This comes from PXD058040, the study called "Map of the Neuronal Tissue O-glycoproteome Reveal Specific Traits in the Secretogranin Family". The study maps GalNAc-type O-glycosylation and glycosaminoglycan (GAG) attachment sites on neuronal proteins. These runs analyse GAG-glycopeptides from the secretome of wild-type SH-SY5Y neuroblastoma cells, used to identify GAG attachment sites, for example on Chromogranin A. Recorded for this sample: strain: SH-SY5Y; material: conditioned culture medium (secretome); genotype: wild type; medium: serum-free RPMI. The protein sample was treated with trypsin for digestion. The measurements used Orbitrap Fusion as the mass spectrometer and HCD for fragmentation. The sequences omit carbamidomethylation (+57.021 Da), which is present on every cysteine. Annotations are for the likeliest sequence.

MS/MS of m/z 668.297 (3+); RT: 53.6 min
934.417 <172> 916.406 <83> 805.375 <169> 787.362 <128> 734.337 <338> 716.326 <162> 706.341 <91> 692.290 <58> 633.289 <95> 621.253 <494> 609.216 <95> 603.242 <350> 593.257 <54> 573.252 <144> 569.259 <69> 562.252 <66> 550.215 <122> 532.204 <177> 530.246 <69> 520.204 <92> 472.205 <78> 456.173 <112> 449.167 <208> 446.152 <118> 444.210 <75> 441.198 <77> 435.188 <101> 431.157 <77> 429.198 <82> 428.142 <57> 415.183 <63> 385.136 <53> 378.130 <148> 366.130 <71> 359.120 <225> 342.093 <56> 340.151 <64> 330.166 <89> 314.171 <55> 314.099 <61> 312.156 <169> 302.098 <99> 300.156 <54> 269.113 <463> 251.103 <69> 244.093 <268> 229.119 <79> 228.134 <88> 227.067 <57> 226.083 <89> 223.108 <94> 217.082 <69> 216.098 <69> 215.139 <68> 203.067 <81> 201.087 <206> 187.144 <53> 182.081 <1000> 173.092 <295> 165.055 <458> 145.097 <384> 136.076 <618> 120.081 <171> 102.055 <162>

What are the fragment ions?
182.081 y1+ +Y
269.113 y2+ +S
173.092 b2+ +TA
435.188 b4+ +FD
550.215 b5+ +D
621.253 b6+ +A
734.337 b7+ +I
805.375 b8+ +A
934.417 b9+ +E
251.103 y2-H2O+
366.130 y3-H2O+
609.216 y5-H2O+
532.204 b5-H2O+
603.242 b6-H2O+
716.326 b7-H2O+
787.362 b8-H2O+
916.406 b9-H2O+
145.097 a2+
593.257 a6+
706.341 a7+
187.144 internal TL-CO
201.087 internal AE
203.067 internal DS
215.139 internal TL
216.098 internal NE-CO
217.082 internal DT
226.083 internal NE-H2O
228.134 internal LN
229.119 internal LD
244.093 internal NE
300.156 internal DAI
302.098 internal DDA
312.156 internal LDT-H2O
314.171 internal IAE
330.166 internal LDT
359.120 internal NED
378.130 internal FDD
415.183 internal DDAI
429.198 internal AELD
444.210 internal DTLN
446.152 internal NEDS
449.167 internal AFDD
472.205 internal LNED
102.055 immonium E
120.081 immonium F
136.076 immonium Y

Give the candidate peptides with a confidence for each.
{"TAFDDAIAELDTLNEDSY": "99%"}

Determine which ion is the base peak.
m/z 182.081 = y1+; the last residue (Y), charge 1+.

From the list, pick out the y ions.
y1 and y2.